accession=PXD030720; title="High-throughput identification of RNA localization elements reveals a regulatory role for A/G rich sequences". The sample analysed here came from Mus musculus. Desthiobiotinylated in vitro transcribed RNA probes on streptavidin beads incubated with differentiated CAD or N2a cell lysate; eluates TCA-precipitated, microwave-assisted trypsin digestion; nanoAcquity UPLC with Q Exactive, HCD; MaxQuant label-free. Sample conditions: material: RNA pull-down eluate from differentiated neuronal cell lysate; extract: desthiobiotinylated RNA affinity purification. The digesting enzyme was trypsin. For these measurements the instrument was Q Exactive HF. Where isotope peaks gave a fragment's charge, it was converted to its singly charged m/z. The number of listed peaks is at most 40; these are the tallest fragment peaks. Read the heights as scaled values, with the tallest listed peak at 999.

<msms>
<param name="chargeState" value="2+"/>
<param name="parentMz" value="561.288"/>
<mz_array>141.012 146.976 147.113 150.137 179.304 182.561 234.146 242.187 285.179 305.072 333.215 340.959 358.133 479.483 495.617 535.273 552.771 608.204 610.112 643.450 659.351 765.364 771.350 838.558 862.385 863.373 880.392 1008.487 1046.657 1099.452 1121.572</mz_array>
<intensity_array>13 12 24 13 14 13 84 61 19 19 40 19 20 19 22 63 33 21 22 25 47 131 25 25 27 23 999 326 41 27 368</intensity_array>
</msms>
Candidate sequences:
1. LKDTESDVSK: 99%
Monoisotopic mass: 1120.5612 Da | Intensity explained: 85% | Cleavages seen: 7 of 9 | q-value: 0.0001
Labelled peaks:
147.11,y1
234.15,y2
333.22,y3
535.27,y5
765.36,y7
880.39,y8
1008.49,y9
242.19,b2
862.39,y8-H2O
863.37,y8-NH3
771.35,b7-H2O
552.77,p-NH3(2+)
1121.57,p